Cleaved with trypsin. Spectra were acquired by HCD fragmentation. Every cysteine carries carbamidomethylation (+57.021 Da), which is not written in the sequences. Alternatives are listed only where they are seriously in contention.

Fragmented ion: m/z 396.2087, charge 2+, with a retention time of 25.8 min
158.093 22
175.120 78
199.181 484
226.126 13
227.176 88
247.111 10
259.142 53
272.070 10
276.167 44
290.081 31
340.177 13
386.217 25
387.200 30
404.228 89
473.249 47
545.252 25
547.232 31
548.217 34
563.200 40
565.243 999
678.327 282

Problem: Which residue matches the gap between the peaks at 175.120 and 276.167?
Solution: Here the gap is 101.047, a match for threonine (T) with its residue mass of 101.048.

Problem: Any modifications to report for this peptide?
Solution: Yes. Present: deamidation on Q4.

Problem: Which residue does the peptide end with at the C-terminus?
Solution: Arginine, i.e. R.

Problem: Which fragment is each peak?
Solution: y1 at 175.120; y2 at 276.167; y4 at 565.243; y5 at 678.327; b2 at 227.176; y1-NH3 at 158.093; y2-NH3 at 259.142; y3-H2O at 387.200; y4-H2O at 547.232; y4-NH3 at 548.217; a2 at 199.181; internal-CQ[Deamidated] at 290.081

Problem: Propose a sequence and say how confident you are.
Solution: LLCQ[Deamidated]TR, secure, 99%